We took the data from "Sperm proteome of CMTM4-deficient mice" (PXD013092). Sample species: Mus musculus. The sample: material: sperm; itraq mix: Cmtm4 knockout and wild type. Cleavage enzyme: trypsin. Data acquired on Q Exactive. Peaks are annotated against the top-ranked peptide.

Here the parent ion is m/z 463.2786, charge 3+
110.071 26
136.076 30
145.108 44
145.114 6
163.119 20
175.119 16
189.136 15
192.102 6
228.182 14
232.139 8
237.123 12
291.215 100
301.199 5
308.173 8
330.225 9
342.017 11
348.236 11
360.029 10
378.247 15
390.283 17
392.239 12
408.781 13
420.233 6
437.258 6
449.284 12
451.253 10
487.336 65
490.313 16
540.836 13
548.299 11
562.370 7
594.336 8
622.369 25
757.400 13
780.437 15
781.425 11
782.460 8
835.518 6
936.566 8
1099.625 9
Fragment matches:
y1+: 291.215
y2+: 390.283
y3+: 487.336
y5++: 408.781
y6++: 490.313
y7++: 540.836
b1+: 308.173
b5++: 451.253
internal GK[iTRAQ4plex]: 330.225
internal TYGK[iTRAQ4plex]: 594.336
imm Y: 136.076
intact tag: 145.108
Possible identities:
1. [iTRAQ4plex]-YTYGK[iTRAQ4plex]PVK[iTRAQ4plex] [90%]
Mods: an iTRAQ 4-plex tag on the N-terminus, an iTRAQ 4-plex tag on K5 and an iTRAQ 4-plex tag on K8
Calculated mass: 1386.8237 Da
Protein match: CD109 antigen (Cd109, Q8R422)
Species: Mus musculus
Order not shown by the fragments: G4-K5